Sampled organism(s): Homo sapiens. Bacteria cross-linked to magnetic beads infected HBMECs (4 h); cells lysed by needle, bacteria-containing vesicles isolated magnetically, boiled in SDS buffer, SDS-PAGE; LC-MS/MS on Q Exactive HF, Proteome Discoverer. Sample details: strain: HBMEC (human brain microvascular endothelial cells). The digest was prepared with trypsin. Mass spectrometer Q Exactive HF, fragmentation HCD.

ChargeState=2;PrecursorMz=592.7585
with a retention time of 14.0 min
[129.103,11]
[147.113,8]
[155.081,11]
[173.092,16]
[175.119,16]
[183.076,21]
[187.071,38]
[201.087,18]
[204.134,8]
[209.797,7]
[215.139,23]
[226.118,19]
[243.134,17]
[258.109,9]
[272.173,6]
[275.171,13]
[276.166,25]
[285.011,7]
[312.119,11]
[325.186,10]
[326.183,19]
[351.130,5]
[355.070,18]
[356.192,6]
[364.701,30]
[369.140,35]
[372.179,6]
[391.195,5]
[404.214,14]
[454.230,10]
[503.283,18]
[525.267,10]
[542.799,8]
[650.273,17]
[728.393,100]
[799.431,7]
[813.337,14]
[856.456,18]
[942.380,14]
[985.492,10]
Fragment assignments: 276.166 y2, 215.139 a2, 243.134 b2, 650.273 y6, 175.119 y1, 813.337 y7, 942.380 y8, 372.179 b3, 391.195 y3
Sequences that fit:
* LEEYGSDDTR 99%
Modifications: none
Chemical formula: C48H73N13O22
Calculated monoisotopic mass: 1183.4993 Da
Share of listed intensity explained: 21%
Source protein: Utrophin (UTRN, P46939)
Protein's organism: Homo sapiens
Peptide ends: one end was not made by the enzyme